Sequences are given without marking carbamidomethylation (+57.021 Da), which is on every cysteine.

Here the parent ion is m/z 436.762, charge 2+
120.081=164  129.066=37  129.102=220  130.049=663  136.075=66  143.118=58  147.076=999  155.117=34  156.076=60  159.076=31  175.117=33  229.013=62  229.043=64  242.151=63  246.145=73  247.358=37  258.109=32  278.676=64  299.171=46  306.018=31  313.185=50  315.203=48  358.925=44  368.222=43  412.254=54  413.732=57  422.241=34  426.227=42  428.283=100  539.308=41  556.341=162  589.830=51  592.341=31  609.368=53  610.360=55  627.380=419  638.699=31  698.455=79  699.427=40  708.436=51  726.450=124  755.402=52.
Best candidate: KSVIQAVQ [60%] / KSVLQAVQ [40%]
The I/L forms fit the peaks equally well.
Observed mass: 871.509 Da
Peak labels, assuming the first:
- y_1-H2O, 129.066
- y_1-NH3, 130.049
- y_1, 147.076
- int. IQ, 242.151
- y_2, 246.145
- b_5++, 278.676
- y_3-H2O, 299.171
- int. IQA, 313.185
- b_3, 315.203
- int. VIQA, 412.254
- b_4, 428.283
- b_5-NH3, 539.308
- b_5, 556.341
- b_6-H2O, 609.368
- b_6-NH3, 610.360
- b_6, 627.380
- a_7, 698.455
- b_7-H2O, 708.436
- b_7, 726.450

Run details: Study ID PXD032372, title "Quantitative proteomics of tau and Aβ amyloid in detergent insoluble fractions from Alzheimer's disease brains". Species: Homo sapiens. Sample conditions: material: frontal cortex; clinical group: Alzheimer's disease. Digestion protease: Lys-N. Acquired on Orbitrap Eclipse with HCD.